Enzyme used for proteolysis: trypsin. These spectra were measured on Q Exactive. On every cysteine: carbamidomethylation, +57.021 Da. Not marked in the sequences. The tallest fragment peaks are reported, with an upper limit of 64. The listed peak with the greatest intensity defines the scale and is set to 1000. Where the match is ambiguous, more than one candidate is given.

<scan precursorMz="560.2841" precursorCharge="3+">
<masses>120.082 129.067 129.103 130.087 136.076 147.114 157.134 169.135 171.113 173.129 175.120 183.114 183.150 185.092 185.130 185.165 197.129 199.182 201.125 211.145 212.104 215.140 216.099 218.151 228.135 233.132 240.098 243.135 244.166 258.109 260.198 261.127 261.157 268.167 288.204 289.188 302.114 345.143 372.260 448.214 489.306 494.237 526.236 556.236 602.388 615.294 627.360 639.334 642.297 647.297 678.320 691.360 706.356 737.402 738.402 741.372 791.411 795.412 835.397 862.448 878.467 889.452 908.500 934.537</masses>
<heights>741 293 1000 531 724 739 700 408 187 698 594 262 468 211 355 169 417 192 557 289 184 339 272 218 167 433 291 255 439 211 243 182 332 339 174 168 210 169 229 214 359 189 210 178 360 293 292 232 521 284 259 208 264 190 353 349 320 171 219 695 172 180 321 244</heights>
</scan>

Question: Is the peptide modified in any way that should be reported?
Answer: Yes, the peptide is modified: oxidation on M9.

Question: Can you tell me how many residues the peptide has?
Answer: The peptide is 15 residues long.

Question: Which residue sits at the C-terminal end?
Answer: Lysine, i.e. K.

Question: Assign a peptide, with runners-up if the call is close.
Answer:
* TNEQTVQEM[+15.9949]LSLAAK | 0.99

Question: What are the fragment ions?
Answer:
129.103 y1-H2O
130.087 y1-NH3
147.114 y1
201.125 y2-NH3
216.099 b2
218.151 y2
289.188 y3
345.143 b3
489.306 y5
556.236 b5-H2O
602.388 y6
878.467 y8

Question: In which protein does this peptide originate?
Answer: 26S proteasome non-ATPase regulatory subunit 14 homolog (RPN11, Q9LT08), residues 239 to 253; the same sequence is also encoded elsewhere (other genes: 1).

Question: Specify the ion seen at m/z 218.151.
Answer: The peak at m/z 218.151 comes from y2, that is, the last 2 residues (AK), charge 1+.